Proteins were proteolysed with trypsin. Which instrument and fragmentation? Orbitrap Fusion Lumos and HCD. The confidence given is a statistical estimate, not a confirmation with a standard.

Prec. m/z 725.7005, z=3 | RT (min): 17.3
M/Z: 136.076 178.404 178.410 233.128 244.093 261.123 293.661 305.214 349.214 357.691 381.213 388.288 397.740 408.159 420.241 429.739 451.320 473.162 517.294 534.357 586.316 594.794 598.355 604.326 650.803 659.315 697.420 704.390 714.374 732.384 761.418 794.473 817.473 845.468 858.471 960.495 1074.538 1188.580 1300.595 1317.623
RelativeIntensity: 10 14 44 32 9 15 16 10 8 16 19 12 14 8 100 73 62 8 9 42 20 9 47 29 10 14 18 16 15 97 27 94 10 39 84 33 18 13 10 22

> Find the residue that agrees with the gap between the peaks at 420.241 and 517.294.
With a residue mass of 97.053, proline (P) matches the gap of 97.053.

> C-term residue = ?
The residue is lysine (K).

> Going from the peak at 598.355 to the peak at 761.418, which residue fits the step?
Measured gap 163.063 versus residue mass 163.063: a match to tyrosine (Y).

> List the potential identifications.
[+304.2071]-DPSQIDNNEPYM[+15.9949]K[+304.2071] (confidence 99%)

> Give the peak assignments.
immonium Y	136.076
int PY-CO	233.128
int NE	244.093
int PY	261.123
whole tag	305.214
y3-CH4SO 2+	349.214
y3 2+	381.213
y4-CH4SO 2+	397.740
int PYM[+15.9949]	408.159
b1	420.241
y4 2+	429.739
y1	451.320
int DNNE	473.162
b2	517.294
y2-CH4SO	534.357
b3-H2O	586.316
y2	598.355
b3	604.326
y3-CH4SO	697.420
a4	704.390
b4-H2O	714.374
b4	732.384
y3	761.418
y4-CH4SO	794.473
a5	817.473
b5	845.468
y4	858.471
b6	960.495
b7	1074.538
b8	1188.580
b9-NH3	1300.595
b9	1317.623

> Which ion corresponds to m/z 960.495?
The identity of the m/z 960.495 peak is b6: the first 6 residues (DPSQID), charge 1+.

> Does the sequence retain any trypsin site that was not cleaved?
There are none.